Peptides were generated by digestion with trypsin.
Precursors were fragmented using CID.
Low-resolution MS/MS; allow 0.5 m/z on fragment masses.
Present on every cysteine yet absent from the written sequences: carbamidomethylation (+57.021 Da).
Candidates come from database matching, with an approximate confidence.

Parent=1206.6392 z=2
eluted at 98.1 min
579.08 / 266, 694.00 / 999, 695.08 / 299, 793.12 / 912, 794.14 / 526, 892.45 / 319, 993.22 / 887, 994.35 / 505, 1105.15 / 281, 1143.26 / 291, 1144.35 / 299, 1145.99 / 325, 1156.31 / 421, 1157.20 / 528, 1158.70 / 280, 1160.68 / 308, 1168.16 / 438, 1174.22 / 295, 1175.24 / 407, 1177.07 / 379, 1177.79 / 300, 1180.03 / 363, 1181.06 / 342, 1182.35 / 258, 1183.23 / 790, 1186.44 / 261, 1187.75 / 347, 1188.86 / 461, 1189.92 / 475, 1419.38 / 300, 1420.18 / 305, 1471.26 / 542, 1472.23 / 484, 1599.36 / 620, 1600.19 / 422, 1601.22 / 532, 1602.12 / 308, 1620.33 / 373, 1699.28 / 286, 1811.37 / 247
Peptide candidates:
  ATSDLLLVQSDLYTVVDGFVTR [fairly confident]
Mods: none; Molecular formula: C108H174N26O36; Precursor mass error: +2.3 ppm; Bond coverage: 9 of 21; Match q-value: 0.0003; Order taken from the database: A1-V8, S10-D11, G18-R22
Assigned peaks: 579.08 = y5, 694.00 = y6, 695.08 = y6 M+1, 793.12 = y7, 794.14 = y7 M+1, 892.45 = y8, 993.22 = y9, 994.35 = y9 M+1, 1143.26 = b11, 1156.31 = y10, 1419.38 = b13, 1420.18 = b13 M+1, 1471.26 = y13, 1472.23 = y13 M+1, 1599.36 = y14, 1600.19 = y14 M+1